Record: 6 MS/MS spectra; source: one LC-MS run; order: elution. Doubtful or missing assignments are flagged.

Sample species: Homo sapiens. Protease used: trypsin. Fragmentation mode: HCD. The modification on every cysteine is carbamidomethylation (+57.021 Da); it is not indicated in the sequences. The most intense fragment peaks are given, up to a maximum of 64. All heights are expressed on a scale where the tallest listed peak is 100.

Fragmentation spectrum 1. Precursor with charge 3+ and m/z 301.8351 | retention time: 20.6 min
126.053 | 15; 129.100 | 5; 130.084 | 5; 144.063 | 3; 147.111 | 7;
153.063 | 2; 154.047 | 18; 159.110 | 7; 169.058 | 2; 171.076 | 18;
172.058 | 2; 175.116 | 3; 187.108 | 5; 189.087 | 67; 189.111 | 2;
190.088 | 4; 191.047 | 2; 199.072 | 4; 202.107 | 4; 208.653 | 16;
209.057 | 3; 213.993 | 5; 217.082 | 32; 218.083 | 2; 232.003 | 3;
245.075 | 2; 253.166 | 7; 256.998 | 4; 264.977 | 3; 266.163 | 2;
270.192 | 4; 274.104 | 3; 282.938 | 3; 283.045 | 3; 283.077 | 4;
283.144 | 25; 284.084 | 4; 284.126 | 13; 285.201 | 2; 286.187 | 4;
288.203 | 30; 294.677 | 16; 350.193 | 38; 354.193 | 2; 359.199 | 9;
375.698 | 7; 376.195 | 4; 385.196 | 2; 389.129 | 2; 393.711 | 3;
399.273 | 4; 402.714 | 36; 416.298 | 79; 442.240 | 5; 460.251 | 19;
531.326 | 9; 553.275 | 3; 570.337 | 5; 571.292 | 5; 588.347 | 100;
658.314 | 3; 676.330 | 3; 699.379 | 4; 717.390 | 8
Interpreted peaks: 588.347 [y_5]; 416.298 [y_3]; 189.087 [internal SE-CO]; 350.193 [y_6-H2O++]; 402.714 [y_7++]; 217.082 [internal SE]; 294.677 [y_5++]; 208.653 [y_3++]; 531.326 [y_4]; 359.199 [y_6++]; 717.390 [y_6]; 159.110 [a_2]; 147.111 [y_1]; 130.084 [y_1-NH3]; 187.108 [b_2]; 570.337 [y_5-H2O]; 442.240 [internal GDLR]; 399.273 [y_3-NH3]; 270.192 [internal LR]; 699.379 [y_6-H2O]; 286.187 [y_2-NH3]; 199.072 [internal SE-H2O]; 393.711 [y_7-H2O++]; 274.104 [internal SEG]; 218.083 [internal SE isotope]; 266.163 [y_4++]; 389.129 [internal SEGD]; 285.201 [y_2-H2O]
Possible sequences: {"VSEGDLRK": "firm, 99%"}
Calculated monoisotopic mass: 902.4821 Da
Backbone bonds with an ion: 6 of 7
Observed mass: 902.483 Da
Order not shown by the fragments: L6-R7

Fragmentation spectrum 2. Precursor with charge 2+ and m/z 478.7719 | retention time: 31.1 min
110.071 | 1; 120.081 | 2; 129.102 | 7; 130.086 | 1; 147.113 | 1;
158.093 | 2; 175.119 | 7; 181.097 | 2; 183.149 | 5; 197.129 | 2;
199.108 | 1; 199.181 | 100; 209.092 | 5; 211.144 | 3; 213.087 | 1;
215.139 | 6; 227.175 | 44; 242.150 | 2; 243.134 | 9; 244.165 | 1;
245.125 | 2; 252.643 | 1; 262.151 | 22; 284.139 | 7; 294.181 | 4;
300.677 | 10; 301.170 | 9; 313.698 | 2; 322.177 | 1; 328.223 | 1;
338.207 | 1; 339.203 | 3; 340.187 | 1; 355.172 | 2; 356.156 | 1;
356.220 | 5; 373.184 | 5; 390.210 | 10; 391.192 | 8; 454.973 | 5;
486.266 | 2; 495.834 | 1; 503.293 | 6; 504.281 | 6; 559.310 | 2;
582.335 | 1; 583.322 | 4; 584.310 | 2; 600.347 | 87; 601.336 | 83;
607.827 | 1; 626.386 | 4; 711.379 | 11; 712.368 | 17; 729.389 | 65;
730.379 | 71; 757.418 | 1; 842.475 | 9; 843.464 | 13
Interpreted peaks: 199.181 [a_2]; 601.336 [y_5]; 730.379 [y_6]; 227.175 [b_2]; 262.151 [y_2]; 712.368 [y_6-H2O]; 843.464 [y_7]; 243.134 [internal IE]; 301.170 [y_5++]; 391.192 [y_3]; 175.119 [y_1]; 215.139 [internal IE-CO]; 504.281 [y_4]; 356.220 [b_3]; 183.149 [internal PI-CO]; 373.184 [y_3-H2O]; 583.322 [y_5-H2O]; 211.144 [internal PI]; 584.310 [y_5-NH3]; 486.266 [y_4-H2O]; 158.093 [y_1-NH3]; 245.125 [y_2-NH3]; 322.177 [internal IEP-H2O]; 328.223 [a_3]; 340.187 [internal IEP]; 252.643 [y_4++]; 338.207 [b_3-H2O]
Possible sequences: {"IIEPIQ[+0.9840]SR": "fair, 80%", "IIEPIQSR as its M+1 isotope": "speculative, 10%"}
Observed mass: 955.529 Da

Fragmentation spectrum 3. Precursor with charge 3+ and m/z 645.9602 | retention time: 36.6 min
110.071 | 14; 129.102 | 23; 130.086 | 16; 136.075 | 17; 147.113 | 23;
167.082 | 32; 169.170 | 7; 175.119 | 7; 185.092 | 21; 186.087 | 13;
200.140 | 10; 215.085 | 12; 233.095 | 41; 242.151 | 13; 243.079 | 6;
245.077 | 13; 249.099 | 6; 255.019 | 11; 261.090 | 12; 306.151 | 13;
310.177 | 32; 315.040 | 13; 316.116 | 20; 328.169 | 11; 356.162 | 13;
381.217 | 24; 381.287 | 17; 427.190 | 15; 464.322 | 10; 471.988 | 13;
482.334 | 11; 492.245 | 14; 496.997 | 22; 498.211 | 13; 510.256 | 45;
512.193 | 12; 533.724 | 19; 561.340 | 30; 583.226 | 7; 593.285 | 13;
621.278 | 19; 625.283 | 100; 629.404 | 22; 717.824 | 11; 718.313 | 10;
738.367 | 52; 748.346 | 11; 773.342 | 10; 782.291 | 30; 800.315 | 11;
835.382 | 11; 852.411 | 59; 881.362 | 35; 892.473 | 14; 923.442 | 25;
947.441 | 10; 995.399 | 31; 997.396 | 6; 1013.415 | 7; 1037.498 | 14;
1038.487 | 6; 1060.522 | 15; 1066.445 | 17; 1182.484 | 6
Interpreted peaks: 625.283 [y_5]; 852.411 [y_7]; 738.367 [y_6]; 510.256 [y_4]; 233.095 [a_2]; 881.362 [b_7-H2O]; 310.177 [y_2]; 995.399 [b_8-H2O]; 782.291 [b_6-H2O]; 923.442 [y_8]; 381.217 [y_3]; 129.102 [y_1-H2O]; 147.113 [y_1]; 316.116 [internal DEA]; 533.724 [b_9-H2O++]; 136.075 [Imm-Y]; 1066.445 [b_9-H2O]; 130.086 [y_1-NH3]; 1037.498 [y_9]; 492.245 [y_4-H2O]; 110.071 [Imm-H]; 498.211 [b_8-H2O++]; 356.162 [b_3-H2O]; 245.077 [internal DE]; 186.087 [internal NA]; 261.090 [b_2]; 800.315 [b_6]; 835.382 [y_7-NH3]; 773.342 [y_13-NH3++]; 1013.415 [b_8]; 243.079 [b_2-H2O]
Possible sequences: {"EMIQ[+0.9840]HCVNANIDEAYK": "fair, 80%", "EMIQHCVN[+0.9840]ANIDEAYK": "speculative, 15%"}
Observed mass: 1934.859 Da

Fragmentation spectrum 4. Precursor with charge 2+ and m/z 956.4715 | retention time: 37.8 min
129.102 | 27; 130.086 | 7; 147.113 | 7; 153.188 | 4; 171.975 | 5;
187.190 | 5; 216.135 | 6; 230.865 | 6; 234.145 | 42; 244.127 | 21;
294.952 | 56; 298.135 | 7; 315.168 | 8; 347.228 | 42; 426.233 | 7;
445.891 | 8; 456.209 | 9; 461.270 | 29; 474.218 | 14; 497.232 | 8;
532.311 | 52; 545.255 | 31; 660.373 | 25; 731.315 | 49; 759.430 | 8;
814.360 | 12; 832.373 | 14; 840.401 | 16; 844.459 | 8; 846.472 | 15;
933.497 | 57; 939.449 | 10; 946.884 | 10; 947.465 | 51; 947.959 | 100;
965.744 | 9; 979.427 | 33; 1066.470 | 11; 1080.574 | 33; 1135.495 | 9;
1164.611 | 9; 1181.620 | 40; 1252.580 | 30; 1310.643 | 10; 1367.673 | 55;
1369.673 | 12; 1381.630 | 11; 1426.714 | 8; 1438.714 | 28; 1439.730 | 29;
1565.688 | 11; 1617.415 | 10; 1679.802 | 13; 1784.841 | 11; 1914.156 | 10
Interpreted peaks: 947.959 [parent-NH3++]; 933.497 [y_9]; 1367.673 [y_13]; 532.311 [y_5]; 947.465 [parent-H2O++]; 731.315 [b_7]; 234.145 [y_2]; 347.228 [y_3]; 1181.620 [y_11]; 1080.574 [y_10]; 979.427 [b_9]; 545.255 [b_5]; 1252.580 [b_12]; 461.270 [y_4]; 1439.730 [y_14 isotope]; 1438.714 [y_14]; 129.102 [y_1-H2O]; 660.373 [y_6]; 244.127 [b_2]; 846.472 [y_8]; 474.218 [b_4]; 832.373 [b_8]; 814.360 [b_8-H2O]; 1066.470 [b_10]; 1565.688 [b_15]; 1310.643 [y_12]; 1164.611 [y_11-NH3]; 456.209 [b_4-H2O]; 1135.495 [b_11-H2O]; 759.430 [y_7]; 315.168 [internal SVQ]; 130.086 [y_1-NH3]; 147.113 [y_1]; 216.135 [a_2]
Possible sequences: {"KDTEAGETFSSVQANLSK": "firm, 99%"}
Calculated monoisotopic mass: 1910.9222 Da
Backbone bonds with an ion: 15 of 17
Observed mass: 1910.928 Da
Order not shown by the fragments: K1-D2, T3-E4

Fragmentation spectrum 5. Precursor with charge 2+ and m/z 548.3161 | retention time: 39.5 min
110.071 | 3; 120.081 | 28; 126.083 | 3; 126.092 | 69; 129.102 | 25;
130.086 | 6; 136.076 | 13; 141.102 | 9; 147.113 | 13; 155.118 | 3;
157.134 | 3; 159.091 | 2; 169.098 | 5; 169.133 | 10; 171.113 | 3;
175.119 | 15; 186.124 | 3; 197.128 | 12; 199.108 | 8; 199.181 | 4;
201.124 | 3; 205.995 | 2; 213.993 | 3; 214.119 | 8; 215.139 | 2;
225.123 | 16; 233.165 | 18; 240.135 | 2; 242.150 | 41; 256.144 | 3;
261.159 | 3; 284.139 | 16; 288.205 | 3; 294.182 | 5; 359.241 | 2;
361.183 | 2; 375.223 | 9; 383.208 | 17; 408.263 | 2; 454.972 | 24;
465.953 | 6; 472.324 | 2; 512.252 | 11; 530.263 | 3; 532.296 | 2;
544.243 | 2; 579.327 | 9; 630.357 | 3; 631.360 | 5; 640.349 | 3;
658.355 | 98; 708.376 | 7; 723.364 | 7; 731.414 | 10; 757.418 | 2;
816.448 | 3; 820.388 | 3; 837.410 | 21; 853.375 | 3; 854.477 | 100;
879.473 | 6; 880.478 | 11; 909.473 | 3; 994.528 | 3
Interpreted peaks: 854.477 [y_7]; 658.355 [y_5]; 242.150 [b_2]; 129.102 [y_1-H2O]; 383.208 [internal VPW]; 225.123 [b_2-NH3]; 147.113 [y_1]; 512.252 [internal PWVE]; 375.223 [y_3]; 579.327 [internal PVPWV]; 708.376 [internal PVPWVE]; 130.086 [y_1-NH3]; 294.182 [internal PVP]; 640.349 [y_5-H2O]; 757.418 [y_6]; 159.091 [Imm-W]
Possible sequences: {"[+42.0106]-AKPVPWVEK": "good, 95%"}
Calculated monoisotopic mass: 1094.6124 Da
Backbone bonds with an ion: 5 of 8
Observed mass: 1094.618 Da
Order not shown by the fragments: A1-K2, P5-W6, V7-E8

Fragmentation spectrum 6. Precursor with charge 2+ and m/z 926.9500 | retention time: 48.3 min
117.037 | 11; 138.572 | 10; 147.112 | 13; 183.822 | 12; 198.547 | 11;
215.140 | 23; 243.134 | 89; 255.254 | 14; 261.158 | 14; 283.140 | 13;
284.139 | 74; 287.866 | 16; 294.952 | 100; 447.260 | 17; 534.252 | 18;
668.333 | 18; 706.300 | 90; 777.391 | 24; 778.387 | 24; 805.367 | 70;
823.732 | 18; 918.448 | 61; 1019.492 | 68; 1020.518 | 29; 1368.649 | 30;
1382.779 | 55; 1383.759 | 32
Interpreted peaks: 706.300 [y_7]; 243.134 [b_2]; 805.367 [y_8]; 1019.492 [y_10]; 918.448 [y_9]; 1368.649 [y_13]; 215.140 [a_2]; 534.252 [y_5]; 261.158 [y_2]; 147.112 [y_1]
Possible sequences: {"ELLESN[+0.9840]FTLVGDDGTNK": "good, 85%", "ELLESNFTLVGDDGTNK as its M+1 isotope": "speculative, 10%"}
Calculated monoisotopic mass: 1851.8738 Da
Backbone bonds with an ion: 9 of 16
Observed mass: 1851.885 Da
Order not shown by the fragments: E1-L2, L3-E4, S5-F7, G11-D12, D13-T15